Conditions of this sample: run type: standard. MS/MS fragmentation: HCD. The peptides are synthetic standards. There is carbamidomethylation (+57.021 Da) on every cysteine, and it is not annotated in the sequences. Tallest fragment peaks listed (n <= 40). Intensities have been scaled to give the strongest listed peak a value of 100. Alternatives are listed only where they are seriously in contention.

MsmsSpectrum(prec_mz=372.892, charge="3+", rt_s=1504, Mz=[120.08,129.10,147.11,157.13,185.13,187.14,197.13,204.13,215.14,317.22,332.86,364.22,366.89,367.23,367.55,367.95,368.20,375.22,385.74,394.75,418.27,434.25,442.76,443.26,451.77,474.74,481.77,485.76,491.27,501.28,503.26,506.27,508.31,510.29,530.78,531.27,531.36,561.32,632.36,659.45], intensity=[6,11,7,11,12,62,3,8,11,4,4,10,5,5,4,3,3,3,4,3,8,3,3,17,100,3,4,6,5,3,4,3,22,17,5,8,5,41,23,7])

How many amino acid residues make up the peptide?
The peptide has 10 residues.

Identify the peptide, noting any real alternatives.
TINEKLTIGK
Match confidence: 99%

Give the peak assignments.
y1-18 129.10
y1 147.11
a2 187.14
b2-18 197.13
y2 204.13
b2 215.14
y3 317.22
precursor-18^3 366.89
precursor-18^3+i 367.23
y7-18^2 385.74
y7^2 394.75
y4 418.27
y8-18^2 442.76
y8-17^2 443.26
y8^2 451.77
y9^2 508.31
y6 659.45

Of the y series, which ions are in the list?
y1, y2, y3, y4, y6, y7, y8 and y9.

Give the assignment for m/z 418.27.
m/z 418.27 is labelled y4, which refers to the last 4 residues (TIGK), charge 1+.